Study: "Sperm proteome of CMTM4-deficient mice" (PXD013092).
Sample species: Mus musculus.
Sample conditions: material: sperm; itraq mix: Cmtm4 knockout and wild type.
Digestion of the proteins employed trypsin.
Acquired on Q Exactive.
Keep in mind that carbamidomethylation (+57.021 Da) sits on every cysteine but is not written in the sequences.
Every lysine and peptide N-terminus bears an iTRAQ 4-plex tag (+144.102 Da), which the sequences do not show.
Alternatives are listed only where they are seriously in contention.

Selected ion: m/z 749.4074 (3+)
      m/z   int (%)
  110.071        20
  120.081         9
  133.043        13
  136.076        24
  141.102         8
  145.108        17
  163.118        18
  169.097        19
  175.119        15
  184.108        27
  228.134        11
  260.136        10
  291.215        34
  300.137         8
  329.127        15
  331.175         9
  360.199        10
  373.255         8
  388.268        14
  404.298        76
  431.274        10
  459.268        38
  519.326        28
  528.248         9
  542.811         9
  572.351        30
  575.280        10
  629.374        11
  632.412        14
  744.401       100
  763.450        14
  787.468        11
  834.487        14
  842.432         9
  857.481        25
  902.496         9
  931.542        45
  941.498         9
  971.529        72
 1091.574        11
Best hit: QSVIGDINIACPAMLDLK
Probability: 0.99
Mods: only the fixed ones
Mass error: -2.2 ppm
Matched intensity: 75%
Bonds covered: 15 of 17
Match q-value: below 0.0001
Residues whose order the peaks leave open: Q1-S2, I9-A10
Interpreted peaks:
b6	744.401
y2	404.298
b8	971.529
y7	931.542
b3	459.268
y1	291.215
b4	572.351
y3	519.326
b7	857.481
internal-PA	169.097
intact tag	145.108
internal-ACP	329.127
y6	834.487
y5	763.450
y4	632.412
C(cam) immonium	133.043
b5	629.374
internal-IN	228.134
y8	1091.574
b2	360.199
a3	431.274
internal-PAMLD	528.248
internal-PAM	300.137
internal-PA-CO	141.102